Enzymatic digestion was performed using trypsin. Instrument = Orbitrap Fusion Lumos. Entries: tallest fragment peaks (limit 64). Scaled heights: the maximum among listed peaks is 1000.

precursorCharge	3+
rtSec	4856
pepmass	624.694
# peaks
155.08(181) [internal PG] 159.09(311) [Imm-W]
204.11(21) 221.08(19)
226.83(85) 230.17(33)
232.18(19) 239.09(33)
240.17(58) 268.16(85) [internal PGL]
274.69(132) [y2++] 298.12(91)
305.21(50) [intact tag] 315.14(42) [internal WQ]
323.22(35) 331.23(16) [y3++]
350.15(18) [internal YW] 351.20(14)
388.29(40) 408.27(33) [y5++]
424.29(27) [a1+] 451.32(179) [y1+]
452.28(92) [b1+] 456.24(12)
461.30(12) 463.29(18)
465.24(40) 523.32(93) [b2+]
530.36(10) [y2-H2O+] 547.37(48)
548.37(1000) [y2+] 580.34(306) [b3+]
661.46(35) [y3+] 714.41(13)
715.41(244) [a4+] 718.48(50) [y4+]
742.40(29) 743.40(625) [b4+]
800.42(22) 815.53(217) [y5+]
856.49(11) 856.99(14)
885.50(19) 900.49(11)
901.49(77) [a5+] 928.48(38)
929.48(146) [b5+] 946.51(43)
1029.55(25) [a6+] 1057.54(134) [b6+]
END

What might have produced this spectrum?
(tmtpro)-FAGYWQPGLPK(tmtpro) (prob. 99%)

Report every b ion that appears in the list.
b1, b2, b3, b4, b5 and b6.

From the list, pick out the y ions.
y1, y2, y3, y4 and y5.

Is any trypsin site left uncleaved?
Zero missed sites.